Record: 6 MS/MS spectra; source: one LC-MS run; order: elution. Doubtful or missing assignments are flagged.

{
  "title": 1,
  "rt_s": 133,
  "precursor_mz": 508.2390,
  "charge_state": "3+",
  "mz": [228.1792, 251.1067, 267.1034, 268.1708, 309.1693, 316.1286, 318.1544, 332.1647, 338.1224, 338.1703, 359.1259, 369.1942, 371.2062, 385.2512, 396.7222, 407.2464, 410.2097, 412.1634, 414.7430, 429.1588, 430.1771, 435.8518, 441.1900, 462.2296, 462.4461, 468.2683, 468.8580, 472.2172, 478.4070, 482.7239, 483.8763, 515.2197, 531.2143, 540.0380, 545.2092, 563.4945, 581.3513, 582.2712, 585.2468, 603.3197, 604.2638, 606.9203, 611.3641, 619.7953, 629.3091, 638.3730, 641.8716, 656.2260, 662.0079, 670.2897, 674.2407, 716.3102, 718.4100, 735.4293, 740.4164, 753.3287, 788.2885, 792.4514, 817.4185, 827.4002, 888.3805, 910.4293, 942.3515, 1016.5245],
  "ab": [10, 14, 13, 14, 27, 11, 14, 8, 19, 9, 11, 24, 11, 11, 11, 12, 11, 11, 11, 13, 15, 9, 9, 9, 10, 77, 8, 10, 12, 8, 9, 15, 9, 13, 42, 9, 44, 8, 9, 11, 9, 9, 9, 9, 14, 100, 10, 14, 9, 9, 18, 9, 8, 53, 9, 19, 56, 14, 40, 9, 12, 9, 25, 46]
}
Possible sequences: {"HEYDEGGPGIVH(cam)R": "75%", "other": "25%"}
Peaks accounted for: 369.1942: y2, 468.2683: y3, 581.3513: y4, 638.3730: y5, 735.4293: y6, 792.4514: y7, 396.7222: y7++, 430.1771: b3, 545.2092: b4, 674.2407: b5, 788.2885: b7, 942.3515: b9, 718.4100: y6-NH3, 619.7953: y11-H2O++, 412.1634: b3-H2O, 656.2260: b5-H2O

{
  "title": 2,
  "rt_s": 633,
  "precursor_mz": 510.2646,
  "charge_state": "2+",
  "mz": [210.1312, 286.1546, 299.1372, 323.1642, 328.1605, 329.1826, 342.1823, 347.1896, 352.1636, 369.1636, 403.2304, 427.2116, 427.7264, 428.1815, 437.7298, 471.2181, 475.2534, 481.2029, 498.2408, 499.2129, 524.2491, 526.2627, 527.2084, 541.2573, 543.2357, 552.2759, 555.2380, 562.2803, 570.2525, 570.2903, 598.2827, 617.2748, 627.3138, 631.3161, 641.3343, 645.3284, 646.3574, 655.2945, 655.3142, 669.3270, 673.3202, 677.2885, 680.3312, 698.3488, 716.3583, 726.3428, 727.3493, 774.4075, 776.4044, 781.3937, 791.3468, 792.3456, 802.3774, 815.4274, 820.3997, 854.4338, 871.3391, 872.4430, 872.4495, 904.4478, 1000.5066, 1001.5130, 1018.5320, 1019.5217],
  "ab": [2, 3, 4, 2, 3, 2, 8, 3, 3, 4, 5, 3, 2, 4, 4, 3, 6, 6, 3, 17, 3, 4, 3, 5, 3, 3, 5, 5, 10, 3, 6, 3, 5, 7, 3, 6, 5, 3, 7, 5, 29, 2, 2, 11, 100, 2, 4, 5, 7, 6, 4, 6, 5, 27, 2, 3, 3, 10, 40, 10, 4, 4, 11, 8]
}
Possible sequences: {"FGVAT(-h2o)SGAEAK": "80%", "FGVATS(-h2o)GAEAK": "10%"}
Localization is not certain.
Peaks accounted for (best match): 347.1896: y3, 475.2534: y5, 562.2803: y6, 645.3284: y7, 323.1642: y7++, 716.3583: y8, 815.4274: y9, 872.4495: y10, 673.3202: b8, 802.3774: b9, 329.1826: y3-H2O, 627.3138: y7-H2O, 698.3488: y8-H2O, 854.4338: y10-H2O, 427.7264: y10-H2O++, 286.1546: b3-H2O, 655.3142: b8-H2O, 1019.5217: prec, 299.1372: int. AT(-h2o)SG

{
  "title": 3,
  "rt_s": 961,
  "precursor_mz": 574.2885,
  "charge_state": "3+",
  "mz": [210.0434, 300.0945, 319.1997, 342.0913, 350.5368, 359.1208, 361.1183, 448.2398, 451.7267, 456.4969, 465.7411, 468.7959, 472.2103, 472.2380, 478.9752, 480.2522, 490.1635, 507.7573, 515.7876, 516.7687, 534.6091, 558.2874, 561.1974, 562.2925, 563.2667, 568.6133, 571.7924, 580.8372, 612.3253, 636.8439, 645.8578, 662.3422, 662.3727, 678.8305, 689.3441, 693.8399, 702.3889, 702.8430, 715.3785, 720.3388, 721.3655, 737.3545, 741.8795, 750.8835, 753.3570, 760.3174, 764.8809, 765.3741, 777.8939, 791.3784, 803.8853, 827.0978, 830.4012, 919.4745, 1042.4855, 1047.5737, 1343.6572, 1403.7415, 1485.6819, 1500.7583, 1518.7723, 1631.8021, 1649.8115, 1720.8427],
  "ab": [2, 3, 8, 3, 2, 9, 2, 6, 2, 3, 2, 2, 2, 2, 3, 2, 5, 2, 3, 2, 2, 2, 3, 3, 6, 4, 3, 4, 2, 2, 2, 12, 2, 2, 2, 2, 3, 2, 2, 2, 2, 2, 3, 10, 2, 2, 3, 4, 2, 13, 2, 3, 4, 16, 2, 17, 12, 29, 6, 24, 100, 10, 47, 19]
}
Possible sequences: {"AMDN(deam)QIKKEVDEATK": "70%", "AMDNQ(deam)IKKEVDEATK": "25%"}
Localization is not certain.
Peaks accounted for (best match): 319.1997: y3, 448.2398: y4, 563.2667: y5, 662.3422: y6, 791.3784: y7, 919.4745: y8, 1047.5737: y9, 580.8372: y10++, 1403.7415: y12, 1518.7723: y13, 1649.8115: y14, 561.1974: b5, 465.7411: b8++, 737.3545: b13++, 451.7267: y8-NH3++, 1500.7583: y13-H2O, 750.8835: y13-H2O++, 1631.8021: y14-H2O, 1042.4855: b9-NH3, 568.6133: prec-NH3+++, 1720.8427: prec, 359.1208: int. DN(deam)Q, 490.1635: int. MDN(deam)Q

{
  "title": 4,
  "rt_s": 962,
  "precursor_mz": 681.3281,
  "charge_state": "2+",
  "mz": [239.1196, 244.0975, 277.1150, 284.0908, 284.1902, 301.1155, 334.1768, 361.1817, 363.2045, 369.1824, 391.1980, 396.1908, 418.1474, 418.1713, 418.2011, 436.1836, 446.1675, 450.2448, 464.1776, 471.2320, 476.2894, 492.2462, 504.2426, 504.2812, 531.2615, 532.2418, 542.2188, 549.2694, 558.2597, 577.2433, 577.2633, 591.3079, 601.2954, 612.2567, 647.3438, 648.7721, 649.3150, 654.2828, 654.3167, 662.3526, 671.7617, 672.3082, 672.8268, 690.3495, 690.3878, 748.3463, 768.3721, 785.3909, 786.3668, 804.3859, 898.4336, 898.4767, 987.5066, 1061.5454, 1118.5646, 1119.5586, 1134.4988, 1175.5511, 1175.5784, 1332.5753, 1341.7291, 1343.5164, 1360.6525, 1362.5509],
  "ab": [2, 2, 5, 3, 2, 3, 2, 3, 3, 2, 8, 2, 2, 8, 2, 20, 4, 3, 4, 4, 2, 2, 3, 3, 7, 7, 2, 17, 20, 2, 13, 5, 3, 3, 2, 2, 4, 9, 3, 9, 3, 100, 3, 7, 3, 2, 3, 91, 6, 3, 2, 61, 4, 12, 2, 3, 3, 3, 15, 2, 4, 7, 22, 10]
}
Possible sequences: {"GEGGYLINS(-h2o)QGER": "45%", "GEGGYLINSQGE(-h2o)R": "35%", "other": "20%"}
Localization is not certain.
Peaks accounted for (best match): 361.1817: y3, 558.2597: y5, 672.3082: y6, 785.3909: y7, 898.4767: y8, 1061.5454: y9, 1118.5646: y10, 1175.5784: y11, 244.0975: b3, 301.1155: b4, 464.1776: b5, 577.2633: b6, 690.3495: b7, 804.3859: b8, 471.2320: y4-H2O, 768.3721: y7-NH3, 446.1675: b5-H2O, 786.3668: b8-H2O, 436.1836: a5, 549.2694: a6, 662.3526: a7, 334.1768: int. GYL, 391.1980: int. GGYL, 504.2812: int. YLIN, 1119.5586: y10 M+1

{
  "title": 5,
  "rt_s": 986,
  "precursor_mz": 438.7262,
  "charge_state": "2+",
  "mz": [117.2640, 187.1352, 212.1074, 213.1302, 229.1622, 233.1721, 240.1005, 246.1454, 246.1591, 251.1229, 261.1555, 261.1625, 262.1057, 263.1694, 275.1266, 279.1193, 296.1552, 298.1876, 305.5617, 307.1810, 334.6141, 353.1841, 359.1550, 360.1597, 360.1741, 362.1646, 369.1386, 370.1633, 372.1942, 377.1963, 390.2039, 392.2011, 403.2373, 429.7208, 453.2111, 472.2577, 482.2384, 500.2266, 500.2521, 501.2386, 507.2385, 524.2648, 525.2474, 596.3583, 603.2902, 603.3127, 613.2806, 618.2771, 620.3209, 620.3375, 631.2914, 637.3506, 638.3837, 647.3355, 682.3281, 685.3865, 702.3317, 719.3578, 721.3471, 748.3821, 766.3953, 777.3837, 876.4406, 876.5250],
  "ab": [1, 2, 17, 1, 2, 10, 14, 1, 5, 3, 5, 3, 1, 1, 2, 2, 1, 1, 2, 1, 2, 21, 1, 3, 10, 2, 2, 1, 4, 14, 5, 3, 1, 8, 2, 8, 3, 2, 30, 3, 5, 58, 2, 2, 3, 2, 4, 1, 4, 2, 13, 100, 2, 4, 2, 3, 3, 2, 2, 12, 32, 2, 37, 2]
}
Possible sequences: {"QE(-h2o)LFMAR": "80%", "other": "20%"}
Peaks accounted for: 246.1591: y2, 377.1963: y3, 524.2648: y4, 637.3506: y5, 748.3821: y6, 240.1005: b2, 353.1841: b3, 500.2521: b4, 631.2914: b5, 702.3317: b6, 360.1741: y3-NH3, 507.2385: y4-NH3, 620.3209: y5-NH3, 482.2384: b4-H2O, 613.2806: b5-H2O, 472.2577: a4, 429.7208: prec-H2O++, 876.4406: prec, 251.1229: int. FM-CO, 261.1625: int. LF, 279.1193: int. FM, 372.1942: int. E(-h2o)LF, 392.2011: int. LFM

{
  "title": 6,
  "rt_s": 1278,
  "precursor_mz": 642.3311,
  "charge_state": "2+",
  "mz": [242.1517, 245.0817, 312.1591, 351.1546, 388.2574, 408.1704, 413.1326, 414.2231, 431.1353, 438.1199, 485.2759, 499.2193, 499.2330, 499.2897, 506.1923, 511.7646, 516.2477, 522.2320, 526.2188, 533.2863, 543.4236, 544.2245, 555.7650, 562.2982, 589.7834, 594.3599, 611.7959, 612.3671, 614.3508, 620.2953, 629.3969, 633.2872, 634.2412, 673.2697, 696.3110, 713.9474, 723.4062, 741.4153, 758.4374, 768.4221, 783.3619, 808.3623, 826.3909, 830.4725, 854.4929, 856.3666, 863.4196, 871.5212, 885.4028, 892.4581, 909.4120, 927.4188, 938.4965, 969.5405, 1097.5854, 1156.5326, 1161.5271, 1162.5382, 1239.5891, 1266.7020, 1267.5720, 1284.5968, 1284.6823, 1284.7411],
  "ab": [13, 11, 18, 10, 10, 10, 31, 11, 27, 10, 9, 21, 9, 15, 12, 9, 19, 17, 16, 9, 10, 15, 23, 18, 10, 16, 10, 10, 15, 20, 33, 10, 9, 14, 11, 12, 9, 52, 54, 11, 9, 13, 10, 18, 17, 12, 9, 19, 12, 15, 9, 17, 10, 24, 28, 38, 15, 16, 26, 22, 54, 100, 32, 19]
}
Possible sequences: {"DAE(-h2o)DLELQIQK": "40%", "DAED(-h2o)LELQIQK": "30%", "D(-h2o)AEDLELQIQK": "15%"}
Localization is not certain.
Peaks accounted for (best match): 388.2574: y3, 629.3969: y5, 758.4374: y6, 871.5212: y7, 1097.5854: y9, 413.1326: b4, 526.2188: b5, 499.2897: y4-NH3, 612.3671: y5-NH3, 741.4153: y6-NH3, 854.4929: y7-NH3, 969.5405: y8-NH3

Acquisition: Protease for the digest: trypsin. Measured on timsTOF Pro.